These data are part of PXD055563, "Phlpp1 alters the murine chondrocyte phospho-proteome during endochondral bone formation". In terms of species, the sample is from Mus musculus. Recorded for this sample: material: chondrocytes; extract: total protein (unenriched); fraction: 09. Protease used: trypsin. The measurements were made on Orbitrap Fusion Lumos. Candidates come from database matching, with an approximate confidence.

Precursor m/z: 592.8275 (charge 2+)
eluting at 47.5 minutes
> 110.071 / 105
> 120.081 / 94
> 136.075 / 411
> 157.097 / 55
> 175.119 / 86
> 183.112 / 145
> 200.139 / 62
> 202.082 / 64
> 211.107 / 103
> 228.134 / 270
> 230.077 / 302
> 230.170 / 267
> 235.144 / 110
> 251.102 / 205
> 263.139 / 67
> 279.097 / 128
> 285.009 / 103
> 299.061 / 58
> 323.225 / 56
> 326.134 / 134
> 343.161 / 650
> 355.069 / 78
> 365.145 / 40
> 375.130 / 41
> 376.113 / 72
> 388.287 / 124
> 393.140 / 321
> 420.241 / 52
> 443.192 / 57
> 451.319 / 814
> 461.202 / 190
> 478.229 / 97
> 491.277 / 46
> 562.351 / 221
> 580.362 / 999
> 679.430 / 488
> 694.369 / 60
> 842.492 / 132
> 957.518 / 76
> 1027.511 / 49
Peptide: INDYVEK[+304.2071], probability 0.99
Calculated mass: 1183.6409 Da; Matched intensity: 75%; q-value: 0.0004; Source protein: Alpha-1-antiproteinase (SERPINA1, P34955); Protein's organism: Bos taurus; Neutral mass: 1183.640 Da; Order taken from the database: I1-N2
Explained peaks:
> 110.071 / 105 ?
> 120.081 / 94 ?
> 136.075 / 411 imm(Y)
> 157.097 / 55 ?
> 175.119 / 86 ?
> 183.112 / 145 ?
> 200.139 / 62 a2
> 202.082 / 64 internal ND-CO
> 211.107 / 103 b2-NH3
> 228.134 / 270 b2
> 230.077 / 302 internal ND
> 230.170 / 267 ?
> 235.144 / 110 internal YV-CO
> 251.102 / 205 internal DY-CO
> 263.139 / 67 internal YV
> 279.097 / 128 internal DY
> 285.009 / 103 ?
> 299.061 / 58 ?
> 323.225 / 56 ?
> 326.134 / 134 b3-NH3
> 343.161 / 650 b3
> 355.069 / 78 ?
> 365.145 / 40 ?
> 375.130 / 41 ?
> 376.113 / 72 ?
> 388.287 / 124 ?
> 393.140 / 321 internal NDY
> 420.241 / 52 ?
> 443.192 / 57 ?
> 451.319 / 814 y1
> 461.202 / 190 ?
> 478.229 / 97 ?
> 491.277 / 46 ?
> 562.351 / 221 y2-H2O
> 580.362 / 999 y2
> 679.430 / 488 y3
> 694.369 / 60 ?
> 842.492 / 132 y4
> 957.518 / 76 y5
> 1027.511 / 49 ?